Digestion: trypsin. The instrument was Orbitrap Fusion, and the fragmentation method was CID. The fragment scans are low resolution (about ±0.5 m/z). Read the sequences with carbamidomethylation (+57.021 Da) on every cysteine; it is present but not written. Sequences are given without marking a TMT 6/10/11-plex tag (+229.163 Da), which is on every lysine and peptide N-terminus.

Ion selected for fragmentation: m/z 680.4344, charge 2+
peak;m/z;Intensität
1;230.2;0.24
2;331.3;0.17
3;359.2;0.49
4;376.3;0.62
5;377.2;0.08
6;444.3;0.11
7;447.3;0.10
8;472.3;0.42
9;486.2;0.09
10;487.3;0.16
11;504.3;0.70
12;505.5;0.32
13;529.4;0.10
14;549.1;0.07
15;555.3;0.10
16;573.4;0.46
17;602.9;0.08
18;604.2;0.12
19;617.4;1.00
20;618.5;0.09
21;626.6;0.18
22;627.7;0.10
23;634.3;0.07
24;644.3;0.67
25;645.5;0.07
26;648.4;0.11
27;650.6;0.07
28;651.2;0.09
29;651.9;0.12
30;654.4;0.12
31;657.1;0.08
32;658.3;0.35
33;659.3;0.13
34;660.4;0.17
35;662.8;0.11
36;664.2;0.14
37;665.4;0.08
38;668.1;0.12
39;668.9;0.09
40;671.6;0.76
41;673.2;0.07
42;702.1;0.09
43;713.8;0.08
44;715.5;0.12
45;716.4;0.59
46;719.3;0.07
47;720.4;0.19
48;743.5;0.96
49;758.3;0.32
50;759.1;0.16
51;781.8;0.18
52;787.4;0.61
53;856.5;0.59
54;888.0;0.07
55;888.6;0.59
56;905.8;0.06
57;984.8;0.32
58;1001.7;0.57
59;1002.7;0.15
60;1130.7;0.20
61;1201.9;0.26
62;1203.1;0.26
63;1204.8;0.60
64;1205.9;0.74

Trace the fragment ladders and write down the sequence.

Since the precursor at m/z 680.4344 has charge 2+, its neutral mass is 1358.854 Da.

y ladder, starting at 19.018 for water plus a proton, read from the C-terminus:
y1 376.3: +357.3 = K(+229.16)
y2 504.3: +128.0 = Q
y3 617.4: +113.1 = L/I
y4 716.4: +99.0 = V
y5 787.4: +71.0 = A
y6 888.6: +101.2 = T
y7 1001.7: +113.1 = L/I
From: last y ion; to: whole peptide (MH+); difference: 358.2 = E with the terminal +229.16

b-ion ladder, read starting at the N-terminus, from a single proton (1.007):
b1 359.2: +358.2 = E with the terminal +229.16
b2 472.3: +113.1 = L/I
b3 573.4: +101.1 = T
b4 644.3: +70.9 = A
b5 743.5: +99.2 = V
b6 856.5: +113.0 = L/I
Difference between MH+ less water and the last b ion: 485.4 = maybe K(+229.16) + Q; order not shown

The peptide assignment is ELTAVIQK, for which the calculated mass is 1358.854 Da. The mass differences alone cannot distinguish L from I.

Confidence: 0.99
Explained peaks:
a1	331.3
b1	359.2
y1	376.3
y1 M+1	377.2
a2	444.3
b2	472.3
y2-NH3	487.3
y2	504.3
b3-H2O	555.3
b3	573.4
y3	617.4
y3 M+1	618.5
b4	644.3
b4 M+1	645.5
parent-H2O++	671.6
a5	715.5
y4	716.4
b5	743.5
y5	787.4
b6	856.5
y6	888.6
y7	1001.7
y7 M+1	1002.7